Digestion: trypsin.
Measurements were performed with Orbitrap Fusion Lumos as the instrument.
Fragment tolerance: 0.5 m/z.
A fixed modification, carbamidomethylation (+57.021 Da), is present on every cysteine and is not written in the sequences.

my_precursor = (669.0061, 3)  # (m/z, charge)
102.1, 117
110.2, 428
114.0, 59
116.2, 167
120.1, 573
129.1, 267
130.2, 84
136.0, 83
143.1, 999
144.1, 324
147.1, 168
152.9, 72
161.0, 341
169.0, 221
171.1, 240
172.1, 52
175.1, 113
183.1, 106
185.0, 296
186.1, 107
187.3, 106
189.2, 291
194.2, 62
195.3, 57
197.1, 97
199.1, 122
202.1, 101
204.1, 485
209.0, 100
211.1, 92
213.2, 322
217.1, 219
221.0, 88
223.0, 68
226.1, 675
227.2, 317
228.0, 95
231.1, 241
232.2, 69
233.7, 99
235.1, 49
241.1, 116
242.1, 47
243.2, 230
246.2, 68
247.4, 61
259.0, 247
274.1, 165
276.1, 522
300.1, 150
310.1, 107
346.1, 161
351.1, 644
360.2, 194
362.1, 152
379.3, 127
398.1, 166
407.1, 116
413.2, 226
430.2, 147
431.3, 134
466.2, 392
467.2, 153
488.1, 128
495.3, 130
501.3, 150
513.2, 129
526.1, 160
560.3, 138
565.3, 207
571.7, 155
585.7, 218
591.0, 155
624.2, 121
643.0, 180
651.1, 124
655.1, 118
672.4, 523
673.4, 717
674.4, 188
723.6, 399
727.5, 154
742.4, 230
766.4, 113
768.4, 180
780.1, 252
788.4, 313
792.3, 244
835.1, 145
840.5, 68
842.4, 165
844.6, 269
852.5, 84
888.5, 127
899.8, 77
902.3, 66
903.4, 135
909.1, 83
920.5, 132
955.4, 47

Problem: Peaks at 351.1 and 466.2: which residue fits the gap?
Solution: A gap of 115.1 fits aspartate (D), residue mass 115.0.

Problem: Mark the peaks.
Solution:
m/z 110.2: immonium H
m/z 120.1: immonium F
m/z 129.1: y1-H2O+
m/z 147.1: y1+
m/z 161.0: a2+
m/z 171.1: b2-H2O+
m/z 204.1: y2+
m/z 300.1: b3-H2O+
m/z 351.1: y3+
m/z 466.2: y4+
m/z 467.2: y4+ iso1
m/z 560.3: b5+
m/z 565.3: y5+
m/z 585.7: y10++
m/z 723.6: y12++
m/z 780.1: y13++
m/z 792.3: y7+
m/z 844.6: y14++
m/z 909.1: y15++
m/z 920.5: y8+
m/z 955.4: b8-NH3+

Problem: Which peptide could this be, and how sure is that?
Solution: TSEEIFQHLQNIVDFGK
Confidence in the match: 99%
Also possible: none in contention

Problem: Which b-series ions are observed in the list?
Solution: b5.

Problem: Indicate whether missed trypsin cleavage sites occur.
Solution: No site was missed.

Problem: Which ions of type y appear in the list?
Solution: y1, y2, y3, y4, y5, y7, y8, y10, y12, y13, y14 and y15.

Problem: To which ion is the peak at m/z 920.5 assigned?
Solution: That peak, m/z 920.5, is y8+: the last 8 residues (QNIVDFGK), charge 1+.